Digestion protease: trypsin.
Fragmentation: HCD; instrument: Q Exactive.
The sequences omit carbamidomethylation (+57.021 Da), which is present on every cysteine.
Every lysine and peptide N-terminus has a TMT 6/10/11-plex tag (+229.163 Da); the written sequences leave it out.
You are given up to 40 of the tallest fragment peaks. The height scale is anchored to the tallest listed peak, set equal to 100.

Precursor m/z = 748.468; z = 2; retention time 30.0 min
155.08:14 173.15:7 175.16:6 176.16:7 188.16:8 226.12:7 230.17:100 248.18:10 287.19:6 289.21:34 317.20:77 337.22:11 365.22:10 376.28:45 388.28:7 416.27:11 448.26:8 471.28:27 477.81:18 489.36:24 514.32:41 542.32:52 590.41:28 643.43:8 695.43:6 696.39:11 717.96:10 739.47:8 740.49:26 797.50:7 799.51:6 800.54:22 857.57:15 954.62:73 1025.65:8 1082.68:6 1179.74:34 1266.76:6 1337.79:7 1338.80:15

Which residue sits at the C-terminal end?
Residue: lysine (K).

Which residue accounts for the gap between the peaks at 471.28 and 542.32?
Taking the difference yields 71.04, in agreement with alanine (A), residue mass 71.04.

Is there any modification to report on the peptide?
Modifications to report: none.

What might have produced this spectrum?
SPGAPGPLTLK
Conf.: confident, 99%

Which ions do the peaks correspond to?
155.08: internal-PG
226.12: internal-PGA
230.17: whole tag
289.21: a1
317.20: b1
365.22: internal-PGPL
376.28: y1
471.28: b3
477.81: y7++
489.36: y2
514.32: a4
542.32: b4
590.41: y3
696.39: b6
800.54: y5
857.57: y6
954.62: y7
1025.65: y8
1082.68: y9
1179.74: y10

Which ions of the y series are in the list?
y1, y2, y3, y5, y6, y7, y8, y9 and y10.